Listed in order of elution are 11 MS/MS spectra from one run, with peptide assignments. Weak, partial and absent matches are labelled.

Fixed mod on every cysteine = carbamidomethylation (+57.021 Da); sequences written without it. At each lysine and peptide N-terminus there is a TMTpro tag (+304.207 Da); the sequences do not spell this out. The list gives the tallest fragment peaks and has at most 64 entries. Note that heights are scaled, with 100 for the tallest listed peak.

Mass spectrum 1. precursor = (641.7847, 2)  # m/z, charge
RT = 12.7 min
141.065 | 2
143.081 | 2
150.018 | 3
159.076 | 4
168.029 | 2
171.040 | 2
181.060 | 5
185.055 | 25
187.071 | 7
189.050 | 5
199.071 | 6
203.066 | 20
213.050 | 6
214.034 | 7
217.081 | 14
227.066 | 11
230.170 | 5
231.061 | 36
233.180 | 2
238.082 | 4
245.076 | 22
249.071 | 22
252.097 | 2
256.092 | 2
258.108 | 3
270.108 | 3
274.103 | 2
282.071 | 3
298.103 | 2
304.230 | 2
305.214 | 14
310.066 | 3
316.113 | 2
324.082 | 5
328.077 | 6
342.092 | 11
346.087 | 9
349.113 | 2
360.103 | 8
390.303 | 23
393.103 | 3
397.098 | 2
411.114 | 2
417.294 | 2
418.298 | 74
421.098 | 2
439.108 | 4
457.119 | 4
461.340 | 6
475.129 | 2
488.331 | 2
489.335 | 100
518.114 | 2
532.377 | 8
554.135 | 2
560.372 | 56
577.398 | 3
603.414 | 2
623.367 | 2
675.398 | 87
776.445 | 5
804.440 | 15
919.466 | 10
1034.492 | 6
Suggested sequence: LAADEDDDD
Probability correct: 99%
Cleavage: one end was not made by the enzyme
Labelled peaks:
internal AA: 143.081
internal AD-CO: 159.076
internal AD: 187.071
internal DE-CO: 217.081
internal DE-H2O: 227.066
y2-H2O: 231.061
internal DE: 245.076
y2: 249.071
internal AAD: 258.108
internal ADE-H2O: 298.103
intact tag: 305.214
internal ADE: 316.113
internal DED-H2O: 342.092
y3-H2O: 346.087
internal DED: 360.103
a1: 390.303
b1: 418.298
a2: 461.340
internal DEDD: 475.129
b2: 489.335
a3: 532.377
b3: 560.372
b4: 675.398
a5: 776.445
b5: 804.440
b6: 919.466
b7: 1034.492

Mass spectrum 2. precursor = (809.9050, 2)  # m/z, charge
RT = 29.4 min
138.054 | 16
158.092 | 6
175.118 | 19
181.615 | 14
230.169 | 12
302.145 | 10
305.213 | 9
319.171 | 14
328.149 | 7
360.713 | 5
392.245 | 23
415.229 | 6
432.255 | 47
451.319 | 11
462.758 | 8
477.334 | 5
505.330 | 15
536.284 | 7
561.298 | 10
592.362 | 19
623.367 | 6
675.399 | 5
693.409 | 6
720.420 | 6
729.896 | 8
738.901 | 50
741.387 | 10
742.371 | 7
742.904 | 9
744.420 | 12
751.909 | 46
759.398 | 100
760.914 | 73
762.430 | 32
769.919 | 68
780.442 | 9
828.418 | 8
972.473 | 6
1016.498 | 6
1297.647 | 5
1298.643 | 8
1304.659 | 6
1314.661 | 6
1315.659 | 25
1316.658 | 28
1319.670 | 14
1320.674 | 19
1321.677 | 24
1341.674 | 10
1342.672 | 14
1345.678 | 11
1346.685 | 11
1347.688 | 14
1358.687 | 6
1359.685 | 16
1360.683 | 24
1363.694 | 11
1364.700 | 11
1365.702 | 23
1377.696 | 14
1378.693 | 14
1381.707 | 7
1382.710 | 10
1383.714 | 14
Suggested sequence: SLSTS(+79.97)PTELGSR
Probability correct: 99%
Cleavage: one end was not made by the enzyme
Labelled peaks:
y1-NH3: 158.092
y1: 175.118
y3-NH3: 302.145
intact tag: 305.213
y3: 319.171
internal PTE: 328.149
b1: 392.245
y4-NH3: 415.229
y4: 432.255
a2: 477.334
b2: 505.330
y5: 561.298
b3: 592.362
b4-H2O: 675.399
b4: 693.409
y7-H2O: 741.387
y7-NH3: 742.371
y7: 759.398
prec-H3PO4^2+: 760.914
b5-H3PO4: 762.430
y8-H3PO4: 828.418
y10-H3PO4: 1016.498

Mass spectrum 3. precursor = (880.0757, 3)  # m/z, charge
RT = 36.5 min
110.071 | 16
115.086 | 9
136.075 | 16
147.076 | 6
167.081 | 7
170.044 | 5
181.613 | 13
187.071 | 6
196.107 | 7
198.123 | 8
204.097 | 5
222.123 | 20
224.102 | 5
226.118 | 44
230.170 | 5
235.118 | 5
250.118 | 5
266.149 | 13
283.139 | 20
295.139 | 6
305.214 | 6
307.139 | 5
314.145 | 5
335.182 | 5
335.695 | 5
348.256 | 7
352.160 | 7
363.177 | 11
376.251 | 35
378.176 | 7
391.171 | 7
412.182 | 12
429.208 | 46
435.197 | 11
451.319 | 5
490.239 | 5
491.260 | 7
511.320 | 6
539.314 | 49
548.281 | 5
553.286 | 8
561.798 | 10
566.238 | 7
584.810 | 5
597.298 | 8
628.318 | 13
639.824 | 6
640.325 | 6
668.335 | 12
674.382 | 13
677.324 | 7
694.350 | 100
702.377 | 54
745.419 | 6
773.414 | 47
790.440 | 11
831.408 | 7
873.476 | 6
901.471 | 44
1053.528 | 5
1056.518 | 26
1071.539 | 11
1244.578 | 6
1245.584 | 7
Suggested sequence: AYYAQTS(+79.97)PQGMPQHPPAPQGQ
Probability correct: 85%
Could also be: AYYAQT(+79.97)SPQGMPQHPPAPQGQ (prob. 15%)
Same sequence; the site is what is uncertain.
Cleavage: one end was not made by the enzyme
Labelled peaks under the best match:
imm H: 110.071
imm Y: 136.075
y1: 147.076
y2-NH3: 187.071
internal PQ-CO: 198.123
y2: 204.097
internal PQ: 226.118
internal HP: 235.118
internal PPA: 266.149
internal PQG: 283.139
intact tag: 305.214
y3-H2O: 314.145
a1: 348.256
internal PQH: 363.177
b1: 376.251
y4-NH3: 412.182
y4: 429.208
internal PPAPQ: 491.260
a2: 511.320
b2: 539.314
internal PPAPQG: 548.281
y6: 597.298
internal PQHPPA: 628.318
a3: 674.382
y7-NH3: 677.324
y7: 694.350
b3: 702.377
a4: 745.419
b4: 773.414
y8: 831.408
a5: 873.476
b5: 901.471
y10: 1056.518
b7-H3PO4: 1071.539
y12: 1244.578
y12 isotope: 1245.584

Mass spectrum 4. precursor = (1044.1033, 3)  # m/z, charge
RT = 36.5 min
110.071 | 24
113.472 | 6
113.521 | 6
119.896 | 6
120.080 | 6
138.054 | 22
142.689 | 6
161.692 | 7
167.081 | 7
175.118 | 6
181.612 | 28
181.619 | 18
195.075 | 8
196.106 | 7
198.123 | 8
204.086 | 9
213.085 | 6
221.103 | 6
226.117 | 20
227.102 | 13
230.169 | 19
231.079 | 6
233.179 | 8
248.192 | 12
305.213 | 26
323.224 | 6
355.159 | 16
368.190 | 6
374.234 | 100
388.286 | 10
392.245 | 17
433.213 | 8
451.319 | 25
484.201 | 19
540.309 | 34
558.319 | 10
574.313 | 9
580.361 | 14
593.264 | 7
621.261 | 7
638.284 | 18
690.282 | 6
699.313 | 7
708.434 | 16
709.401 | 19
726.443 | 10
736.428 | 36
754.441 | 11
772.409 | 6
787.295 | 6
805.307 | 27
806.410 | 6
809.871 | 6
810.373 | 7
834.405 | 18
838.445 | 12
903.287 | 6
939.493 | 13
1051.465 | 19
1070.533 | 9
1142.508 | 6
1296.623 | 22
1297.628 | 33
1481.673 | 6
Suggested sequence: S(+79.97)PS(+79.97)PVPQEEHS(+79.97)DPEMTEEEK
Probability correct: 30%
Labelled peaks:
imm H: 110.071
intact tag: 305.213
y1: 451.319
y2: 580.361
b3-H3PO4: 638.284
y3: 709.401
b5-H3PO4: 834.405
y4: 838.445
y5: 939.493
y6: 1070.533
y8: 1296.623
y8 isotope: 1297.628

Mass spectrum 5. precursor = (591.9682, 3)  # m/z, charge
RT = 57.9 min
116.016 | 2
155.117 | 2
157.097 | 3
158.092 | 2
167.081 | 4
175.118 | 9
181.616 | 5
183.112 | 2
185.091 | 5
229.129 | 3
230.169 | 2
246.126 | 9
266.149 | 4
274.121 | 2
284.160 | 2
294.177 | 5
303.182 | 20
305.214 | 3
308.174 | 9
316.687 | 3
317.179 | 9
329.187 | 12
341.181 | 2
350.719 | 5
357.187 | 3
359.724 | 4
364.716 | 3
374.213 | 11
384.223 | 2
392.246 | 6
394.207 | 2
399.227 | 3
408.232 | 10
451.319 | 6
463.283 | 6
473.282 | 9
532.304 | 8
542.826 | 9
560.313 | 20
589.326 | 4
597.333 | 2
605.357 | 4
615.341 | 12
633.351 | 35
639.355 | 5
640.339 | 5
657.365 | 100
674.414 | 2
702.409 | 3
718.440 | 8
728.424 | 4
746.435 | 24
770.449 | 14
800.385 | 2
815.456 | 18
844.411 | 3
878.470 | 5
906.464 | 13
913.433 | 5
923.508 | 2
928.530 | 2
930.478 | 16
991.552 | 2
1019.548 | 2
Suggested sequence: SAS(+79.97)TLCLPSVGAAR
Probability correct: 90%
Could also be: SAST(+79.97)LCLPSVGAAR (prob. 10%)
Same sequence; the site is what is uncertain.
Labelled peaks under the best match:
internal VG: 157.097
y1-NH3: 158.092
internal PS-H2O: 167.081
y1: 175.118
internal PS: 185.091
y2-NH3: 229.129
internal LC-CO: 246.126
internal PSV-H2O: 266.149
internal LC: 274.121
internal PSV: 284.160
intact tag: 305.214
y7^2+: 329.187
internal PSVG: 341.181
y4-NH3: 357.187
y4: 374.213
b1: 392.246
b2: 463.283
y5: 473.282
b3-H3PO4: 532.304
y6: 560.313
b4-H3PO4: 633.351
y7-H2O: 639.355
y7-NH3: 640.339
y7: 657.365
b5-H3PO4: 746.435
y8: 770.449
b5: 844.411
b6-H3PO4: 906.464
y9: 930.478
b7-H3PO4: 1019.548

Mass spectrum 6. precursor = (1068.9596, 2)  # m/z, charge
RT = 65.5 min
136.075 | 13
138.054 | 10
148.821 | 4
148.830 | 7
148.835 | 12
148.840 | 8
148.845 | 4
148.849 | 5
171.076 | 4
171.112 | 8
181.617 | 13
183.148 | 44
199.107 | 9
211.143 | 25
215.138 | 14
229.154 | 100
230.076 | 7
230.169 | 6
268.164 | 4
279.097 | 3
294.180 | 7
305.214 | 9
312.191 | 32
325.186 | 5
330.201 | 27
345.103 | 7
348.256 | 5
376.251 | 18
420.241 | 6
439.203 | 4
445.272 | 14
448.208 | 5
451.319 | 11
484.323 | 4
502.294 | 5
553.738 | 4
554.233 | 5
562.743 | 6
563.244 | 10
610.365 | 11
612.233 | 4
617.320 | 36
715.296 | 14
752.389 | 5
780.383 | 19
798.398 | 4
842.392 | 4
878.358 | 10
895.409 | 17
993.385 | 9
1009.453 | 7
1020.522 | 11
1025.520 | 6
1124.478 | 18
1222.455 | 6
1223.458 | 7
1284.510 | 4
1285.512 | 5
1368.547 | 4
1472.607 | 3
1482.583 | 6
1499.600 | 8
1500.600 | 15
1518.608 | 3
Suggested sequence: AS(+79.97)GDYDNDCTNPITPL
Probability correct: 99%
Cleavage: one end was not made by the enzyme
Labelled peaks:
imm Y: 136.075
internal TP-CO: 171.112
internal TP: 199.107
y2-H2O: 211.143
internal IT: 215.138
y2: 229.154
internal DN: 230.076
internal DY: 279.097
intact tag: 305.214
y3-H2O: 312.191
internal NPI: 325.186
y3: 330.201
internal DND: 345.103
a1: 348.256
b1: 376.251
b2-H3PO4: 445.272
b3-H3PO4: 502.294
b4-H3PO4: 617.320
b4: 715.296
b5-H3PO4: 780.383
b5: 878.358
b6-H3PO4: 895.409
b6: 993.385
b7-H3PO4: 1009.453
b8-H3PO4: 1124.478
b8: 1222.455
b8 isotope: 1223.458
b9-H3PO4: 1284.510
b9-H3PO4 isotope: 1285.512
b11-H3PO4: 1499.600

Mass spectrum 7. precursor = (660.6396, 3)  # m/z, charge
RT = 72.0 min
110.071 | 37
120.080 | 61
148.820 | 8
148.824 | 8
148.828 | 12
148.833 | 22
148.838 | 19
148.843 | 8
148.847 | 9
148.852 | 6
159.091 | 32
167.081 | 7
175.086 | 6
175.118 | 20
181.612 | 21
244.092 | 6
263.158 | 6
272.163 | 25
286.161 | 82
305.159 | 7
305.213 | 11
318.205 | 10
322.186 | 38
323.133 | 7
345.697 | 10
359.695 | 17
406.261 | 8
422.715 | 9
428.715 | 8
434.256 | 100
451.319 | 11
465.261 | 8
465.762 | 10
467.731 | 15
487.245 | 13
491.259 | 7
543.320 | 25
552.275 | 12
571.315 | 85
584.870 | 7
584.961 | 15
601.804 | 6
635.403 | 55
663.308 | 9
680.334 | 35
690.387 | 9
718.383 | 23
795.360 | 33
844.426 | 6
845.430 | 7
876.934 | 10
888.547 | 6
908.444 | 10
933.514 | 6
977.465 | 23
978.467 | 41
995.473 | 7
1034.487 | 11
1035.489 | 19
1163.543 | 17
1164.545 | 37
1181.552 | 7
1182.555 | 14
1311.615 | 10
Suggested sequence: EHFWS(+79.97)IDQTEFR as its M+1 isotope
Probability correct: 99%
Labelled peaks:
imm H: 110.071
imm F: 120.080
imm W: 159.091
y1: 175.118
internal DQ: 244.092
b2^2+: 286.161
y2-NH3: 305.159
intact tag: 305.213
y2: 322.186
b3^2+: 359.695
a1: 406.261
b1: 434.256
b5-H3PO4^2+: 487.245
a2: 543.320
y4: 552.275
b2: 571.315
y5-NH3: 663.308
y5: 680.334
a3: 690.387
b3: 718.383
y6: 795.360
y7: 908.444
y8-H3PO4: 977.465
y8-H3PO4 isotope: 978.467
y9-H3PO4: 1163.543
y9-H3PO4 isotope: 1164.545

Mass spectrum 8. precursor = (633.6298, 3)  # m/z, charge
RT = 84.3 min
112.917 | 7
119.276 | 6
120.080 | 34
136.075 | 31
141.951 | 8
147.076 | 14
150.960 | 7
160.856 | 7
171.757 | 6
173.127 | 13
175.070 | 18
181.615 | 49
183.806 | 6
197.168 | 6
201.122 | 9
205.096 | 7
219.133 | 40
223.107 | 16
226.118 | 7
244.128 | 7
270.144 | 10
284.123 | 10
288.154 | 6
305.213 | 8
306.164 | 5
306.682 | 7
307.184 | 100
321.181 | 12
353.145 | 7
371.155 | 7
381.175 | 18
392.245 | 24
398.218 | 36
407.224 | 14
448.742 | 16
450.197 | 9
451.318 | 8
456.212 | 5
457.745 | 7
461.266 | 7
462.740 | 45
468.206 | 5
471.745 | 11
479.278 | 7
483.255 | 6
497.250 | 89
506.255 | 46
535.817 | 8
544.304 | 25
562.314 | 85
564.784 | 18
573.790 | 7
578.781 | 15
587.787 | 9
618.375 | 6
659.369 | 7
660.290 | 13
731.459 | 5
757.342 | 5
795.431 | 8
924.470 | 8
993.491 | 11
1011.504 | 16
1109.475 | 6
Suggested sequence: SST(+79.97)PPGESYFGVSSL
Probability correct: 85%
Cleavage: one end was not made by the enzyme
Labelled peaks:
imm F: 120.080
imm Y: 136.075
y2-H2O: 201.122
y2: 219.133
internal GVS-H2O: 226.118
internal GVS: 244.128
internal PGE: 284.123
y3-H2O: 288.154
intact tag: 305.213
y3: 306.164
internal PGES: 371.155
internal PPGE: 381.175
b1: 392.245
b2-H2O: 461.266
internal PPGES: 468.206
b2: 479.278
b3-H3PO4: 562.314
b4-H3PO4: 659.369
b3: 660.290
b4: 757.342
b8-H2O: 1109.475

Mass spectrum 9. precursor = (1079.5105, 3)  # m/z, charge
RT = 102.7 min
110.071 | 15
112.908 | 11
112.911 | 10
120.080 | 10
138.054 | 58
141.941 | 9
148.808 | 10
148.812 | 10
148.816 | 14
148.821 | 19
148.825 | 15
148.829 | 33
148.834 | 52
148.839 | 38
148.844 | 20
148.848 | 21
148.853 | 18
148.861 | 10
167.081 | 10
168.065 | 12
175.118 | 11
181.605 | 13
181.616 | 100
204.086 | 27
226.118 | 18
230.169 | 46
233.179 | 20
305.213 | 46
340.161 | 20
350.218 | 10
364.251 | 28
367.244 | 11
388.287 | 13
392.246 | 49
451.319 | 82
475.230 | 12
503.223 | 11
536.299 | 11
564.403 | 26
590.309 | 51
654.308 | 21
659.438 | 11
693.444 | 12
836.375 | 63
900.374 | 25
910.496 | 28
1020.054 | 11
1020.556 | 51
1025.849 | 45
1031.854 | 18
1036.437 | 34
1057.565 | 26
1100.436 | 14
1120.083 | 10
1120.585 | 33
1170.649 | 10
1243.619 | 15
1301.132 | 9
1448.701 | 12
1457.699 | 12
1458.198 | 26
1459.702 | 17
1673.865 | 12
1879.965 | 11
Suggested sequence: SM(+15.99)DMDMS(+79.97)PLRPQNYLFGCELK
Probability correct: 95%
Cleavage: one end was not made by the enzyme
Labelled peaks:
imm F: 120.080
intact tag: 305.213
internal PQN: 340.161
a1: 364.251
internal PLR: 367.244
b1: 392.246
y1: 451.319
internal PQNY: 503.223
y2: 564.403
b3-CH4SO: 590.309
b3: 654.308
y3: 693.444
b5-CH4SO: 836.375
b5: 900.374
y5: 910.496
y14^2+: 1020.054
y6: 1057.565
b7-H3PO4: 1100.436
y16-H3PO4^2+: 1120.083
y7: 1170.649

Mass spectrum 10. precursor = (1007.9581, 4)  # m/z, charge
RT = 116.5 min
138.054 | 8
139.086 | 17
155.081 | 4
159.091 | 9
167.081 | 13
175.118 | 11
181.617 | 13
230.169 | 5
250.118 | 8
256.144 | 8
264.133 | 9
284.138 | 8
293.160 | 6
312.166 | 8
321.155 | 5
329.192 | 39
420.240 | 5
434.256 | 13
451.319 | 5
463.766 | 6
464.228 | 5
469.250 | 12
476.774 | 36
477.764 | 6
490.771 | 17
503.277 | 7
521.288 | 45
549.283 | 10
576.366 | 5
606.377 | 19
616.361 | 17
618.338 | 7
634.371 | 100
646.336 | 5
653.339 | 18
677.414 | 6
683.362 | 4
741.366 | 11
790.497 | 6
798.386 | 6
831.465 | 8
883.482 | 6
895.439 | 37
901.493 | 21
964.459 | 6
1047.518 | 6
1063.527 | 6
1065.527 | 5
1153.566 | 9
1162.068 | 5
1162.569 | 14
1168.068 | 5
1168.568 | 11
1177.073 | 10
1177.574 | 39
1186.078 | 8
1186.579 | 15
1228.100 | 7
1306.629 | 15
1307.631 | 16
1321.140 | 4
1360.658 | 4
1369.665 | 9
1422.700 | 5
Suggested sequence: ESLPTS(+79.97)PPWT(+79.97)PGASRPPSSLDGWVS(+79.97)PGPWEPGR
Probability correct: 55%
Could also be: ESLPT(+79.97)SPPWT(+79.97)PGASRPPSSLDGWVS(+79.97)PGPWEPGR (prob. 15%)
Same sequence; the site is what is uncertain.
Labelled peaks under the best match:
internal PG: 155.081
imm W: 159.091
y1: 175.118
internal PW-CO: 256.144
internal PW: 284.138
y3-NH3: 312.166
y3: 329.192
b1: 434.256
internal PGASR: 469.250
b2-H2O: 503.277
b2: 521.288
a3: 606.377
b3-H2O: 616.361
b3: 634.371
y6: 741.366
y7: 798.386
y8: 895.439
b6-H3PO4: 901.493
y9-H3PO4: 964.459
y10-H3PO4: 1063.527
y23-H3PO4^2+: 1186.078
y23-H3PO4^2+ isotope: 1186.579
y12-H3PO4: 1306.629
y12-H3PO4 isotope: 1307.631

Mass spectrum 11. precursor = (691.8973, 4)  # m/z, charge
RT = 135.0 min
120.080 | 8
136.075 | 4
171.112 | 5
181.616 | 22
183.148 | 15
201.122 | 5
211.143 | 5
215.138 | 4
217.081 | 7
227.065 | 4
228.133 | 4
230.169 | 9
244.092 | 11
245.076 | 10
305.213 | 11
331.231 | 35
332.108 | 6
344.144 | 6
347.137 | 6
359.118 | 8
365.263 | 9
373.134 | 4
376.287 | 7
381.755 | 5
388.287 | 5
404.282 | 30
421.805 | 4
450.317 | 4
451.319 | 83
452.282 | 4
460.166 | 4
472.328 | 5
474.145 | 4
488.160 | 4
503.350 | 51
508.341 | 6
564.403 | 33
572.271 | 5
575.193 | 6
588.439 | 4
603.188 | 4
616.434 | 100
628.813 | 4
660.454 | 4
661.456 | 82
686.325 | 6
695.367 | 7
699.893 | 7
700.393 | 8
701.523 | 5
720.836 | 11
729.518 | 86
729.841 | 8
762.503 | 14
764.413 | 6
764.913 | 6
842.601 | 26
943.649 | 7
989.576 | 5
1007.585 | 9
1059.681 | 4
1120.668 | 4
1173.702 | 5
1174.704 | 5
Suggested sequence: VVLLLTDDQDEVLGGMTPLK
Probability correct: 99%
Cleavage: one end was not made by the enzyme
Labelled peaks:
internal LG: 171.112
internal PL-CO: 183.148
internal PL: 211.143
internal LT: 215.138
internal TD: 217.081
internal DE-H2O: 227.065
internal LGG: 228.133
internal DQ: 244.092
internal DE: 245.076
intact tag: 305.213
y3^2+: 331.231
internal TDD: 332.108
internal DEV: 344.144
internal GGMT: 347.137
internal DDQ: 359.118
internal QDE: 373.134
a1: 376.287
y4^2+: 381.755
b1: 404.282
y1: 451.319
internal TDDQ: 460.166
internal DDQD: 474.145
internal DQDE: 488.160
b2: 503.350
y2: 564.403
a3: 588.439
b3: 616.434
y3: 661.456
a4: 701.523
b4: 729.518
y4: 762.503
b5: 842.601
b6: 943.649
y7-H2O: 989.576
y7: 1007.585
y8: 1120.668
b8: 1173.702
b8 isotope: 1174.704

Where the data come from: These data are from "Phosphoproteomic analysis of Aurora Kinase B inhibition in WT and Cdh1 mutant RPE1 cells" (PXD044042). The biological source of the sample is Homo sapiens. Urea lysis, reduction/alkylation, LysC/trypsin digestion, TMT16 labelling, pooling, Fe-NTA phosphopeptide enrichment, StageTip desalting; hrMS2 on Orbitrap Eclipse (flow-through fractionated by basic reverse phase for RTS-SPS-MS3). Recorded for this sample: strain: RPE1; material: cells; tmt mix: wild type and Cdh1 mutant, barasertib and untreated. Cleavage enzyme: trypsin. The mass spectrometer used was Orbitrap Eclipse, with HCD as the fragmentation method.